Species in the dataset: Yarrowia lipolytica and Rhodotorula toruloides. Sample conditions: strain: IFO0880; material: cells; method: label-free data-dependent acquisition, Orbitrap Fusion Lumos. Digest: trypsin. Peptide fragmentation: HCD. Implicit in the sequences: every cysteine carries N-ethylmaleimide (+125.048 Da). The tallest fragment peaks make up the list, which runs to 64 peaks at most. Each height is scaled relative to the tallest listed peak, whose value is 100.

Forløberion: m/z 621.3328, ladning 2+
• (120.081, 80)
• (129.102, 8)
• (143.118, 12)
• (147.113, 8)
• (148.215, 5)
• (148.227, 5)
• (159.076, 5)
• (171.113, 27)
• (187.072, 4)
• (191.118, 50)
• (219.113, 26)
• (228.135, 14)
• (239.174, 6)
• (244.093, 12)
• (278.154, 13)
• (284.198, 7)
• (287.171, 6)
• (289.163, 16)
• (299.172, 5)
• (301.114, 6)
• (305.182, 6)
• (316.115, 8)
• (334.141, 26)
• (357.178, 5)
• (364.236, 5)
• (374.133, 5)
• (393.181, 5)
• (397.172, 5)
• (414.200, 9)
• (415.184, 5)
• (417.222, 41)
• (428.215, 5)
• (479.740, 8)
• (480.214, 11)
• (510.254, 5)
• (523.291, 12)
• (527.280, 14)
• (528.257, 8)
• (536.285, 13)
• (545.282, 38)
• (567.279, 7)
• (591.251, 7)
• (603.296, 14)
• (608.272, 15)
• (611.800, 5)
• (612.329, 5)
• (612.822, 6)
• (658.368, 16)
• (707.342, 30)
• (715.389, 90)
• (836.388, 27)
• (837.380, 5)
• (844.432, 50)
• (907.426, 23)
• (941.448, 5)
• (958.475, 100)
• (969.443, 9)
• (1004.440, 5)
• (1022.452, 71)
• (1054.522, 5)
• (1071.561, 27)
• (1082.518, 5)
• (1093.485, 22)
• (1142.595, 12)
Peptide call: VAINEGLQGAGGR
Assignment confidence: confident, 99%
Elemental formula: C51H88N18O18; Matched intensity: 52%; Backbone bonds with an ion: 9 of 12; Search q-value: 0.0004; Protein match: Putative phosphatidylinositol N-acetylglucosaminyltransferase (FGENESH: predicted gene_5.2, A0A0K3CHC5); Protein positions: 119-131; Organism: Rhodotorula toruloides; Observed mass: 1240.651 Da
Marked peaks: a2 = 143.118 | int(EG-CO) = 159.076 | b2 = 171.113 | int(EG) = 187.072 | int(IN) = 228.135 | int(NE) = 244.093 | b3 = 284.198 | y3 = 289.163 | int(AIN) = 299.172 | int(NEG) = 301.114 | int(INE) = 357.178 | y9-NH3++ = 414.200 | y5 = 417.222 | int(AINE) = 428.215 | y10++ = 479.740 | b5-NH3 = 510.254 | b5 = 527.280 | y6-NH3 = 528.257 | y11++ = 536.285 | y6 = 545.282 | b6-NH3 = 567.279 | precursor-H2O++ = 612.329 | precursor-NH3++ = 612.822 | y7 = 658.368 | y8 = 715.389 | y9 = 844.432 | y10-NH3 = 941.448 | y10 = 958.475 | y11-NH3 = 1054.522 | y11 = 1071.561 | y12 = 1142.595
Likely interfering peptide: FADAEVQSDMK, charge 2, m/z 620.78; its peaks: y1 = 147.113 | b2 = 219.113 | y2 = 278.154 | b3 = 334.141 | y3 = 393.181 | y4 = 480.214 | y5 = 608.272 | y6 = 707.342 | y7 = 836.388 | y8 = 907.426 | y9 = 1022.452 | y10 = 1093.485